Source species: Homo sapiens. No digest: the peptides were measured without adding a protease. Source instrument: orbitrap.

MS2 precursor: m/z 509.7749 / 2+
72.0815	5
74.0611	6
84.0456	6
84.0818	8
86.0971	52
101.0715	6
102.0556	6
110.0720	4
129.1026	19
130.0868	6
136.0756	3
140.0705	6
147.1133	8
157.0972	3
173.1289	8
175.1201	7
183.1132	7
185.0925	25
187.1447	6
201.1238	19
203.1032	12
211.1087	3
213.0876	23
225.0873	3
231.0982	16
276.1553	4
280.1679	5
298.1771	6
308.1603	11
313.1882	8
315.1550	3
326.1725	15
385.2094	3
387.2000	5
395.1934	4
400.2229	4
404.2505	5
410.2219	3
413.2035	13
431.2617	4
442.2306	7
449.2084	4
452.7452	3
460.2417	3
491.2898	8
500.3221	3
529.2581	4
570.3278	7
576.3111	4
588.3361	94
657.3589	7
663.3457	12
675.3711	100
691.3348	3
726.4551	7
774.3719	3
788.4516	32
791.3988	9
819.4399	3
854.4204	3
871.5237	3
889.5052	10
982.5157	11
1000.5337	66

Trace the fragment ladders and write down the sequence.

Precursor neutral mass is 1017.535 Da (m/z 509.7749, charge state 2+).

The y ladder begins at 19.018 (water plus a proton) and is read from the C-terminus:
y1 147.1133: +128.0955 = K
y2 276.1553: +129.0420 = E
y3 404.2505: +128.0952 = K
y4 491.2898: +87.0393 = S
y5 588.3361: +97.0463 = P
y6 675.3711: +87.0350 = S
y7 788.4516: +113.0805 = L/I
y8 889.5052: +101.0536 = T
Remaining mass between the last y ion and MH+: 129.04 = E

Peptide match ETISPSKEK; calc. mass 1017.534 Da. The steps do not tell L from I, so the letters chosen there are not shown by the ladders.

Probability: 99%
Interpreted peaks:
y6: 675.37
y5: 588.34
imm. L/I: 86.10
y7: 788.45
internal SP: 185.09
b2-H2O: 213.09
y1-H2O: 129.10
internal IS: 201.12
b2: 231.10
b3-H2O: 326.17
b4-H2O: 413.20
a2: 203.10
y8: 889.51
y1: 147.11
imm. K-NH3: 84.08
internal IS-CO: 173.13
y4: 491.29
internal PSK: 313.19
internal PSKE: 442.23
y6-H2O: 657.36
internal IS-H2O: 183.11
y5-H2O: 570.33
internal ISP: 298.18
a1: 102.06
imm. E-H2O: 84.05
y1-NH3: 130.09
imm. T: 74.06
internal ISP-H2O: 280.17
y3: 404.25
y2: 276.16
internal SPSK: 400.22
b8-H2O: 854.42
internal ISPS: 385.21
internal SP-CO: 157.10